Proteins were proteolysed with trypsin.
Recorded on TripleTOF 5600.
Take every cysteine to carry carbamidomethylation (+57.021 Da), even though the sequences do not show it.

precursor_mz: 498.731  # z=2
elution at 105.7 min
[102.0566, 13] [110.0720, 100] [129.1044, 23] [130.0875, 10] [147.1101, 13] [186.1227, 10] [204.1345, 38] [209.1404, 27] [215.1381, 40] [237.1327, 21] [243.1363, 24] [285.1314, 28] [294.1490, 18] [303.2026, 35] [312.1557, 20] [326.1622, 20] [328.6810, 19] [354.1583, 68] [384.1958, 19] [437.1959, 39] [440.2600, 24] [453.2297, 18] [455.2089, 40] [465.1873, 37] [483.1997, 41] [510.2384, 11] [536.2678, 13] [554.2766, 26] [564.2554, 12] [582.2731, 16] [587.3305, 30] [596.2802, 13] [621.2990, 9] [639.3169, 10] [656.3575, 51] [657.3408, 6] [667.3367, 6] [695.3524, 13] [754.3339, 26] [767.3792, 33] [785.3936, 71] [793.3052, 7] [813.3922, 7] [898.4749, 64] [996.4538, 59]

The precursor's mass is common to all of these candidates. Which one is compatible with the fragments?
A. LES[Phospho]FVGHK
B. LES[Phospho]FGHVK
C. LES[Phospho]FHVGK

LES[Phospho]FHVGK, choice C.

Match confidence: confident
Labelled peaks:
immonium E: 102.06
immonium H: 110.07
y1-NH3: 130.09
y1: 147.11
y2-H2O: 186.12
y2: 204.13
internal HV-CO: 209.14
a2: 215.14
internal HV: 237.13
b2: 243.14
y3: 303.20
b3-H3PO4: 312.16
y6-H3PO4^2: 328.68
y4: 440.26
y5: 587.33
b5-H3PO4: 596.28
y6-H3PO4: 656.36
b6-H3PO4: 695.35
y6: 754.33
y7-H3PO4: 785.39
prec: 996.45